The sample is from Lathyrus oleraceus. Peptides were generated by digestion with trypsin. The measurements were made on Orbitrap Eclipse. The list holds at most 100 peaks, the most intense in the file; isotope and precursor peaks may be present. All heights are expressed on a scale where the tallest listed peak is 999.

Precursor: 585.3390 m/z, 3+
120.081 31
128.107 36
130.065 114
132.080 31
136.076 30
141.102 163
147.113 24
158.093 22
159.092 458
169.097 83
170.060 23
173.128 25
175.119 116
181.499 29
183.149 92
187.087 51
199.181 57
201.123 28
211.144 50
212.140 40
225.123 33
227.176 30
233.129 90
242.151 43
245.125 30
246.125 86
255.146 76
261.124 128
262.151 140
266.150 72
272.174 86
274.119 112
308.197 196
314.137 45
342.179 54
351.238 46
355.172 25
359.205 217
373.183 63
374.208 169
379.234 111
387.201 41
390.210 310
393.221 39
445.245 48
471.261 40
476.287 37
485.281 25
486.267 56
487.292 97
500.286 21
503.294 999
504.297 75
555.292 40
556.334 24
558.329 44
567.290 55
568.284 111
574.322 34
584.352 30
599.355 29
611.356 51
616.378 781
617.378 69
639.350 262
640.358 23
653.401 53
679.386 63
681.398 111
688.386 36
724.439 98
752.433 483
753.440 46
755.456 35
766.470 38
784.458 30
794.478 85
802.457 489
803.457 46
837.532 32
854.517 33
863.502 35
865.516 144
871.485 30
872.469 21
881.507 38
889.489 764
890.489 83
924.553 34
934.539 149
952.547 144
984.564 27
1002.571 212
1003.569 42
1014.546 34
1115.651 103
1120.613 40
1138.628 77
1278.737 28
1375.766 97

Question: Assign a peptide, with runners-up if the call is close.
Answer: APPLPYLLSWLLQSR, probability 0.99

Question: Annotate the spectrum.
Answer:
175.12,y1 +R
262.15,y2 +S
390.21,y3 +Q
503.29,y4 +L
616.38,y5 +L
802.46,y6 +W
889.49,y7 +S
445.25,y7^2
1002.57,y8 +L
1115.65,y9 +L
558.33,y9^2
1375.77,y11 +PY
688.39,y11^2
169.10,b2 +AP
266.15,b3 +P
379.23,b4 +L
476.29,b5 +P
639.35,b6 +Y
752.43,b7 +L
865.52,b8 +L
952.55,b9 +S
1138.63,b10 +W
158.09,y1-NH3
245.13,y2-NH3
373.18,y3-NH3
485.28,y4-H2O
486.27,y4-NH3
599.36,y5-NH3
393.22,y6-NH3^2
871.49,y7-H2O
872.47,y7-NH3
984.56,y8-H2O
679.39,y11-H2O^2
934.54,b9-H2O
1120.61,b10-H2O
141.10,a2
351.24,a4
611.36,a6
724.44,a7
924.55,a9
173.13,internal LS-CO
183.15,internal PL-CO
199.18,internal LL-CO
201.12,internal LS
211.14,internal PL
227.18,internal LL
233.13,internal PY-CO
242.15,internal LQ
246.13,internal SW-CO
261.12,internal PY
274.12,internal SW
308.20,internal PPL
374.21,internal LPY
387.20,internal LSW
471.26,internal PLPY
487.29,internal LPYL
500.29,internal LLSW
574.32,internal PYLLS
681.40,internal PPLPYL
136.08,imm(Y)
159.09,imm(W)
504.30,y4+i
617.38,y5+i
640.36,b6+i
753.44,b7+i
803.46,y6+i
890.49,y7+i
1003.57,y8+i

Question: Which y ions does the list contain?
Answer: y1, y2, y3, y4, y5, y6, y7, y8, y9 and y11.

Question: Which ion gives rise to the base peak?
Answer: The identity of the m/z 503.294 peak is y4: the last 4 residues (LQSR), charge 1+.

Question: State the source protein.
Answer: Chloroplast protein import component Toc159 (Q9LKR1, Pisum sativum), residues 1068 to 1082 (other genes whose proteins hold it: 3).

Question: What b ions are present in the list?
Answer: b2, b3, b4, b5, b6, b7, b8, b9 and b10.